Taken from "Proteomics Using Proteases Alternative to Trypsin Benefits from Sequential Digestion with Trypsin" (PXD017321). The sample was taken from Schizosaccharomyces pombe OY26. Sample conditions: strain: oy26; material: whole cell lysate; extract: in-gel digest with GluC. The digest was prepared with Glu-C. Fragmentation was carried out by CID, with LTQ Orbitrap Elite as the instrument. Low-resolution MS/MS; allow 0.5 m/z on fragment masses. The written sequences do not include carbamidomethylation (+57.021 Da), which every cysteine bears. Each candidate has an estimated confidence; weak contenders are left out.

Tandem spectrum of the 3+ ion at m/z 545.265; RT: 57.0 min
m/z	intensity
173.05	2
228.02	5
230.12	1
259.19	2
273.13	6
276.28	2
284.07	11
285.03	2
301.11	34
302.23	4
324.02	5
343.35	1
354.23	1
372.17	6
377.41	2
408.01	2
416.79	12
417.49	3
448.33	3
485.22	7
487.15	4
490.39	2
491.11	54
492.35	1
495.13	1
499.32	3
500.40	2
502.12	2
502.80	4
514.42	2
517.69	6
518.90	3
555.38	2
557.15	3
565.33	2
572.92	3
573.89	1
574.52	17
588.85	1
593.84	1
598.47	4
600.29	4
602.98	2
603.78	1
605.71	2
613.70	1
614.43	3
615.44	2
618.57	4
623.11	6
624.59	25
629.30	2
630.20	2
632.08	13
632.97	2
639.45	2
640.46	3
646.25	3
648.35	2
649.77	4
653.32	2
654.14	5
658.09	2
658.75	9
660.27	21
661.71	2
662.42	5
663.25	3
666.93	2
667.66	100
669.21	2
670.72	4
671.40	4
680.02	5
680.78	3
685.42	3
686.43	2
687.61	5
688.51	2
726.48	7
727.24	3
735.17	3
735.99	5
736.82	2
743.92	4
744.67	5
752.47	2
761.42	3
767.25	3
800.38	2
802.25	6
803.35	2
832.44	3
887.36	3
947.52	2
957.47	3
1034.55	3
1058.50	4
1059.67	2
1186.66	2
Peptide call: YHADLSDADRITKE
Conf.: secure
Runners-up: none found
Molecular formula: C69H108N20O26
Calculated monoisotopic mass: 1632.7744 Da
Backbone bonds with an ion: 11 of 13
Protein: Homocitrate synthase, mitochondrial (lys4, Q9Y823)
Location: 402-415
Measured neutral mass: 1632.773 Da
Residues whose order the peaks leave open: S6-D7, I11-T12
Assigned peaks: [(646.25, "y5+"), (761.42, "y6+"), (832.44, "y7+"), (416.79, "y7++"), (1034.55, "y9+"), (574.52, "y10++"), (632.08, "y11++"), (667.66, "y12++"), (491.11, "y13+++"), (301.11, "b2+"), (372.17, "b3+"), (487.15, "b4+"), (600.29, "b5+"), (802.25, "b7+"), (572.92, "b10++"), (680.02, "b12++"), (743.92, "b13++"), (284.07, "b2-NH3+"), (273.13, "a2+"), (658.75, "y12-H2O++ or y12-NH3++"), (803.35, "b7+ isotope")]